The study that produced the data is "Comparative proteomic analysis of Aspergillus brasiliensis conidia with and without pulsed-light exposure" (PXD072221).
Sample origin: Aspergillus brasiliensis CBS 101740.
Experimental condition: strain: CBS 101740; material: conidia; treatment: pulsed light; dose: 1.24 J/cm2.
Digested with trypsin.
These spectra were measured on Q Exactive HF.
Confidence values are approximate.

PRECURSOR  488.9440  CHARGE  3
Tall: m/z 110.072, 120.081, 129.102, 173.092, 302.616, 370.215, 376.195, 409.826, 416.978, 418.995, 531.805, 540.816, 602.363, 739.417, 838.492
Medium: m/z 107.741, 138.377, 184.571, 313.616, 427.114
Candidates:
  EAALEIVHLINSR | fairly high
Mods: none; Formula: C64H109N19O20; Calculated monoisotopic mass: 1463.8096 Da; Precursor error: +0.4 ppm; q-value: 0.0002; Neutral mass: 1463.810 Da
Peaks accounted for: 602.363 (y5) | 370.215 (y6(2+)) | 838.492 (y7) | 173.092 (a2) | 739.417 (y6) | 531.805 (y9-18(2+)) | 540.816 (y9(2+)) | 110.072 (immonium H) | 376.195 (y3)